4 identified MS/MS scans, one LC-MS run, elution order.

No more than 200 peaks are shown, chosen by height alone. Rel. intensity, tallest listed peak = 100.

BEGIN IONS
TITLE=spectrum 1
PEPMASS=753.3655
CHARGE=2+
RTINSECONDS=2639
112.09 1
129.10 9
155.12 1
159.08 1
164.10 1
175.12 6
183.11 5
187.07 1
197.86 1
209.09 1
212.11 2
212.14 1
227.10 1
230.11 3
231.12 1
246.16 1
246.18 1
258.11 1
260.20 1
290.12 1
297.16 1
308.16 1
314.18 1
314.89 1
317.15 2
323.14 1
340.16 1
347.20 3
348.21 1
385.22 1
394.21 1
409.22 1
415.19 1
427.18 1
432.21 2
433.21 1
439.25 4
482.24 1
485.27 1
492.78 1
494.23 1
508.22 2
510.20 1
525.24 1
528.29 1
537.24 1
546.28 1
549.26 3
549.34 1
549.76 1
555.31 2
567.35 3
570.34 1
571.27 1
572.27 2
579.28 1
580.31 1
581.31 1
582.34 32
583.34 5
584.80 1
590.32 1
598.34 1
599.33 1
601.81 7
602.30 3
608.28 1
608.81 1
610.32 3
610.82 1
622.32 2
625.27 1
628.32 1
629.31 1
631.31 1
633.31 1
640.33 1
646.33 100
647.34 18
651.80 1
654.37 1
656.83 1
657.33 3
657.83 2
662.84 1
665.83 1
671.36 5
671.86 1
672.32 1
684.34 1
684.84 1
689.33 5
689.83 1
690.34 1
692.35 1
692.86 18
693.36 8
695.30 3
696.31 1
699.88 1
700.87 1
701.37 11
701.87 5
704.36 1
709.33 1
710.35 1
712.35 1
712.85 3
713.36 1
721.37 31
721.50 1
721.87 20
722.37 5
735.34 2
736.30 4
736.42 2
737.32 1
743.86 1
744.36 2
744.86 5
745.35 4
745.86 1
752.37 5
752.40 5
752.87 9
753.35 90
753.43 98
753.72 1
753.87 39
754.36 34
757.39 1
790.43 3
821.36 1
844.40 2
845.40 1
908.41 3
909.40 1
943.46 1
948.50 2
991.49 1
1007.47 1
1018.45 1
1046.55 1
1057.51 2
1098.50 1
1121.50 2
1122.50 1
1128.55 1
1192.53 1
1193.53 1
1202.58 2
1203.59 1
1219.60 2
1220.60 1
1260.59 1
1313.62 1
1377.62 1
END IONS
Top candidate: KGQANVSQM[Oxidation]HYAR, probability 90%
Measured neutral mass: 1504.716 Da
Assignments: 721.37 is precursor-CH4SO^2 | 721.87 is precursor-CH4SO^2 isotope | 175.12 is y1 | 689.33 is y12^2 | 744.86 is precursor-NH3^2 | 722.37 is precursor-CH4SO^2 2nd isotope | 908.41 is y7 | 657.33 is y12-CH4SO^2 | 549.26 is b10^2 | 744.36 is precursor-H2O^2 | 657.83 is y12-CH4SO^2 isotope | 1121.50 is y9 | 546.28 is y4 | 1122.50 is y9 isotope | 549.76 is b10^2 isotope | 482.24 is b5-NH3 | 246.16 is y2 | 598.34 is b6 | 385.22 is b4 | 1313.62 is b12-H2O | 1007.47 is y8 | 1377.62 is y12 | 570.34 is a6 | 409.22 is y3 | 297.16 is b3-NH3 | 821.36 is y6 | 651.80 is y11-H2O^2 | 1260.59 is b11 | 112.09 is R-NH3 immonium | 314.18 is b3

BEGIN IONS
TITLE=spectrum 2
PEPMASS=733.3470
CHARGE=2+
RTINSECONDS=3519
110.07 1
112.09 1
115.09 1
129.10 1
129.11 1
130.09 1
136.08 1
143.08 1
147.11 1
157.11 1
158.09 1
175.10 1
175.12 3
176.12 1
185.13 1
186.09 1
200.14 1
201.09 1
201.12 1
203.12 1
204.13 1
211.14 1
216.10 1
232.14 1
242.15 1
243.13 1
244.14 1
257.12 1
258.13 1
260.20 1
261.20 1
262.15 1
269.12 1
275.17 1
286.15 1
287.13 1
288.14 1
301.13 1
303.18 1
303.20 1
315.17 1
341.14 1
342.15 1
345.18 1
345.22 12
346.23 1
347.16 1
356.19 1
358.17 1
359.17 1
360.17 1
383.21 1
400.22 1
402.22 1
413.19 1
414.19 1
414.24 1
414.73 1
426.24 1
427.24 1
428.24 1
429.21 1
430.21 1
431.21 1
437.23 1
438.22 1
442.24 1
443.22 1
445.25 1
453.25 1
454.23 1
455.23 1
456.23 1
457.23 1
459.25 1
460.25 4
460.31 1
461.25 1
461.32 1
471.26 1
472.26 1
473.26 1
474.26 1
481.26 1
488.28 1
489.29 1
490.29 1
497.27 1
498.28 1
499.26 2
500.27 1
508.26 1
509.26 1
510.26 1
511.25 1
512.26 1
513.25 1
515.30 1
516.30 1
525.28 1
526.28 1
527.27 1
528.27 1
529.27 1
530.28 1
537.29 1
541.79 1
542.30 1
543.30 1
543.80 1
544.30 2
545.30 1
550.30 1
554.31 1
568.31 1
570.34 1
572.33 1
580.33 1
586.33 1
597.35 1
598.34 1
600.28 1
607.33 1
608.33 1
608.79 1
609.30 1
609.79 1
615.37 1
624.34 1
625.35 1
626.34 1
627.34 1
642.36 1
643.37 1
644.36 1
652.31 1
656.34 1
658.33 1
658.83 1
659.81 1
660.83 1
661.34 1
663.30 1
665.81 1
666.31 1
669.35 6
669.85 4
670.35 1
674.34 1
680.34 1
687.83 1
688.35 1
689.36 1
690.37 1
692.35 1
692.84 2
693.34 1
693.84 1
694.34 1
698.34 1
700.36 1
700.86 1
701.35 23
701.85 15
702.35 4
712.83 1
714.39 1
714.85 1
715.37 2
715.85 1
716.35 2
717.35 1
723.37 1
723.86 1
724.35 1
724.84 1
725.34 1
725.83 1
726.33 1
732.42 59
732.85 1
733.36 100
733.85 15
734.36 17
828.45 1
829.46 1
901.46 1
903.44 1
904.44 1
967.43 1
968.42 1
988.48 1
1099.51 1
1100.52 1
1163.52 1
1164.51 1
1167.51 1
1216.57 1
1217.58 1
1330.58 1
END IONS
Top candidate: RLNDM[Oxidation]GALM[Oxidation]EQR, probability 90%
Measured neutral mass: 1464.679 Da
Assignments: 701.35 is precursor-CH4SO^2 | 701.85 is precursor-CH4SO^2 isotope | 702.35 is precursor-CH4SO^2 2nd isotope | 175.12 is y1 | 499.26 is b4 | 303.18 is y2 | 724.84 is precursor-NH3^2 | 724.35 is precursor-H2O^2 | 725.34 is precursor-NH3^2 isotope | 903.44 is y8-CH4SO | 692.35 is y5 | 967.43 is y8 | 674.34 is y5-H2O | 500.27 is b4 isotope | 904.44 is y8-CH4SO isotope | 176.12 is y1 isotope | 158.09 is y1-NH3 | 1163.52 is b10 | 157.11 is y1-H2O | 112.09 is R-NH3 immonium | 481.26 is b4-H2O | 286.15 is y2-NH3 | 129.11 is a1

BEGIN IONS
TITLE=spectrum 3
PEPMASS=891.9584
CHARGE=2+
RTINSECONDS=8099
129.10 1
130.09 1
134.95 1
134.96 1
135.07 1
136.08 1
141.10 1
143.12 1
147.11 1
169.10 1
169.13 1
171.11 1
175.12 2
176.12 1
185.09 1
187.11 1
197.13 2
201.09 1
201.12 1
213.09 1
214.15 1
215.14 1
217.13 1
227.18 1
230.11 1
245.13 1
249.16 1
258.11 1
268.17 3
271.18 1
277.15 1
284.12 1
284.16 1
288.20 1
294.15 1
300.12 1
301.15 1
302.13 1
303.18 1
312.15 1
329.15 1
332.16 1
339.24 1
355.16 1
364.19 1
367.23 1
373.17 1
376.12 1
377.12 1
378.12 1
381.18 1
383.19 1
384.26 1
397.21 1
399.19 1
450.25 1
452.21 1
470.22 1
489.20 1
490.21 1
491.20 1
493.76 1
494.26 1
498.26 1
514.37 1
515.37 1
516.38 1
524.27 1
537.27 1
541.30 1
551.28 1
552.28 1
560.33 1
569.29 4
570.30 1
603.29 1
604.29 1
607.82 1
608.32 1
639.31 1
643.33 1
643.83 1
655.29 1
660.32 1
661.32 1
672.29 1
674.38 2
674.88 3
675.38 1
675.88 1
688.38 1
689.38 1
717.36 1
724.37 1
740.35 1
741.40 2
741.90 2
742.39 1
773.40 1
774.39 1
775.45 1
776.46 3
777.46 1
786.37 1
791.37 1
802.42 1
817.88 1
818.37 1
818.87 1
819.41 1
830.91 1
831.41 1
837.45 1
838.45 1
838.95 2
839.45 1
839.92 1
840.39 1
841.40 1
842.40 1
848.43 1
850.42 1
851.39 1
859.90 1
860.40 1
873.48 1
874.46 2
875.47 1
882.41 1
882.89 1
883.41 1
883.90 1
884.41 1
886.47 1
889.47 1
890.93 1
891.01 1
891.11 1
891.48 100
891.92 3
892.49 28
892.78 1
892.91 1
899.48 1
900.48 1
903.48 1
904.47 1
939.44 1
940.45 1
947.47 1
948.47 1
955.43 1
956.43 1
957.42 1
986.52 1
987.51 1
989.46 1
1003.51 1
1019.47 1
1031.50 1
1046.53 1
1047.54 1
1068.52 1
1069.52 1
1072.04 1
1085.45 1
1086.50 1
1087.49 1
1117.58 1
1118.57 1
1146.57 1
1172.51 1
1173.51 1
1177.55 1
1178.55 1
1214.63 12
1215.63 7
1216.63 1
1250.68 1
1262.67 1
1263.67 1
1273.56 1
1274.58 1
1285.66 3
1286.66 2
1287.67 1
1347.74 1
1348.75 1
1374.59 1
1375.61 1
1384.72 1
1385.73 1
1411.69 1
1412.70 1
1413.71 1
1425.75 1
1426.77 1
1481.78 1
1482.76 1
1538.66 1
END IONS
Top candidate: VSDPVAPAVEEETGAAIK, probability 99%
Measured neutral mass: 1781.902 Da
Assignments: 1214.63 is y12 | 1215.63 is y12 isotope | 569.29 is b6 | 1285.66 is y13 | 268.17 is internal PVA | 741.40 is y15^2 | 741.90 is y15^2 isotope | 1286.66 is y13 isotope | 607.82 is y12^2 | 1216.63 is y12 2nd isotope | 551.28 is b6-H2O | 498.26 is b5 | 643.33 is y13^2 | 947.47 is y9 | 399.19 is b4 | 608.32 is y12^2 isotope | 570.30 is b6 isotope | 312.15 is internal DPV | 643.83 is y13^2 isotope | 169.10 is b2-H2O | 383.19 is internal DPVA | 230.11 is internal TGA | 284.12 is b3-H2O | 129.10 is y1-H2O | 1117.58 is y11 | 560.33 is y6 | 302.13 is b3 | 1046.53 is y10 | 552.28 is b6-H2O isotope | 1384.72 is y14 | 689.38 is y7 | 948.47 is y9 isotope | 1481.78 is y15 | 384.26 is y4-H2O | 742.39 is y15^2 2nd isotope | 397.21 is internal PAVE | 301.15 is internal TGAA | 381.18 is b4-H2O | 147.11 is y1 | 1385.73 is y14 isotope | 1287.67 is y13 2nd isotope | 541.30 is a6 | 655.29 is internal PAVEEE | 130.09 is y1-NH3 | 187.11 is b2 | 300.12 is internal SDP

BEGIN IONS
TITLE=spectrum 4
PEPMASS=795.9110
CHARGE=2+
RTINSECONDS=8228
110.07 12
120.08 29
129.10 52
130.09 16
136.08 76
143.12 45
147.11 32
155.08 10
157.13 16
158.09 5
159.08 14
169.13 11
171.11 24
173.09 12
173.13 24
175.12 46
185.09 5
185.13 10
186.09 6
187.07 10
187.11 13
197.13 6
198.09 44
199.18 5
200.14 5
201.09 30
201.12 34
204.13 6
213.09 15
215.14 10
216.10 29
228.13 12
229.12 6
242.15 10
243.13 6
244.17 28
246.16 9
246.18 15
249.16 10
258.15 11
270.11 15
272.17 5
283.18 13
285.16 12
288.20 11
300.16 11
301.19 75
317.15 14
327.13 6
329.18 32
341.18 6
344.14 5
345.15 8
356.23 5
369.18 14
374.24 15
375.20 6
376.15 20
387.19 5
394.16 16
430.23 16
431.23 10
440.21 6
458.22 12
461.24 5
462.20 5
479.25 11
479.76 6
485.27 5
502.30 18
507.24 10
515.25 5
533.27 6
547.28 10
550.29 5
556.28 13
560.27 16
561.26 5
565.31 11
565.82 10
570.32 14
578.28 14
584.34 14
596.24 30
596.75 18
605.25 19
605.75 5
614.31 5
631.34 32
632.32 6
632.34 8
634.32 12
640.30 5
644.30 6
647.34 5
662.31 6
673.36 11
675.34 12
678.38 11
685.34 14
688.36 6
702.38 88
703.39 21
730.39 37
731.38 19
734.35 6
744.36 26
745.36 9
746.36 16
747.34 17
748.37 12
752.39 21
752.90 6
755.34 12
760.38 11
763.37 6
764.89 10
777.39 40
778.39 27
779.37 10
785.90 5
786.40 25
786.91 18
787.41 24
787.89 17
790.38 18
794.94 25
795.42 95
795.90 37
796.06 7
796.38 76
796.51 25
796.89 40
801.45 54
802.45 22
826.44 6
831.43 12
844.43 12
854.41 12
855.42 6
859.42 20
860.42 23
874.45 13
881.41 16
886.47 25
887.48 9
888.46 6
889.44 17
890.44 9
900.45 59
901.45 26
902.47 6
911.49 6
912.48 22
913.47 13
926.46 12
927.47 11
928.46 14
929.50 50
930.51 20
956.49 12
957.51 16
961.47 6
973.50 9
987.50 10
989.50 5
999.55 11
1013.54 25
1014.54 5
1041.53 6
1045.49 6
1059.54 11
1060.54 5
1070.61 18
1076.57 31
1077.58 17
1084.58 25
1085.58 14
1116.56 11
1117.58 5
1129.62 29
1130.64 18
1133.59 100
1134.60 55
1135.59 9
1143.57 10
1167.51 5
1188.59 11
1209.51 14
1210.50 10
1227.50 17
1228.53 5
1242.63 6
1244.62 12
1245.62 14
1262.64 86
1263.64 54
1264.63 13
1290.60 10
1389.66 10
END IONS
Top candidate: ASGIEGFQVAEQQVK, probability 99%
Measured neutral mass: 1589.807 Da
Assignments: 1133.59 is y10 | 702.38 is y6 | 1262.64 is y11 | 301.19 is a4 | 1134.60 is y10 isotope | 801.45 is y7 | 1263.64 is y11 isotope | 129.10 is y1-H2O | 929.50 is y8 | 198.09 is b3-H2O | 631.34 is y5 | 147.11 is y1 | 329.18 is b4 | 1076.57 is y9 | 216.10 is b3 | 120.08 is F immonium | 912.48 is y8-NH3 | 802.45 is y7 isotope | 703.39 is y6 isotope | 930.51 is y8 isotope | 502.30 is y4 | 790.38 is b8 | 1077.58 is y9 isotope | 889.44 is b9 | 430.23 is a5 | 130.09 is y1-NH3 | 374.24 is y3 | 246.18 is y2 | 159.08 is b2 | 1245.62 is y11-H2O isotope | 1264.63 is y11 2nd isotope | 1244.62 is y11-H2O | 634.32 is a7 | 458.22 is b5 | 1116.56 is y10-NH3 | 1059.54 is y9-NH3 | 258.15 is internal SGI | 300.16 is internal GIE | 431.23 is a5 isotope | 890.44 is b9 isotope | 632.34 is y5 isotope | 375.20 is internal FQV | 440.21 is b5-H2O | 644.30 is b7-H2O | 911.49 is y8-H2O | 662.31 is b7 | 688.36 is y12^2 | 515.25 is b6 | 462.20 is internal EGFQ | 356.23 is y3-H2O | 387.19 is internal SGIE | 1060.54 is y9-NH3 isotope | 485.27 is y4-NH3

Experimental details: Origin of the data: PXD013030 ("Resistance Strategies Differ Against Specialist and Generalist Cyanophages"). Experimental condition: organism: Synechococcus; treatment: uninfected. The digesting enzyme was trypsin. Instrument: Q Exactive (fragmentation by HCD).